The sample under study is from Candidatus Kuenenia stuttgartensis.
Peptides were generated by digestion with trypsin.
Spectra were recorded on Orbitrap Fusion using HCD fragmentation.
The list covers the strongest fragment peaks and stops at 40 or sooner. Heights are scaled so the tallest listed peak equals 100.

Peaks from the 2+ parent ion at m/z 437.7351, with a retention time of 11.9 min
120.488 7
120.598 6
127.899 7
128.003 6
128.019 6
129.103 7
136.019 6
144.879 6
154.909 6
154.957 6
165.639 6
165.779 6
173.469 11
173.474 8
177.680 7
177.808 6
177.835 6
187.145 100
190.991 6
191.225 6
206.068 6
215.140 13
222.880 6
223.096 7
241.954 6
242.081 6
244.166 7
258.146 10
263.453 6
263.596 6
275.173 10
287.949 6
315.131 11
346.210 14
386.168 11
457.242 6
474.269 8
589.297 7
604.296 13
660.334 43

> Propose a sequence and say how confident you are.
TLADQAQK 0.99

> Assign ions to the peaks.
275.173 is y2, 346.210 is y3, 474.269 is y4, 589.297 is y5, 660.334 is y6, 215.140 is b2, 129.103 is y1-H2O, 258.146 is y2-NH3, 457.242 is y4-NH3, 187.145 is a2, 315.131 is internal ADQ, 386.168 is internal ADQA

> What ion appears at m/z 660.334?
That peak, m/z 660.334, is y6: the last 6 residues (ADQAQK), charge 1+.

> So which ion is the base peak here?
Assignment for m/z 187.145: a2, i.e. the first 2 residues (TL), charge 1+, minus CO.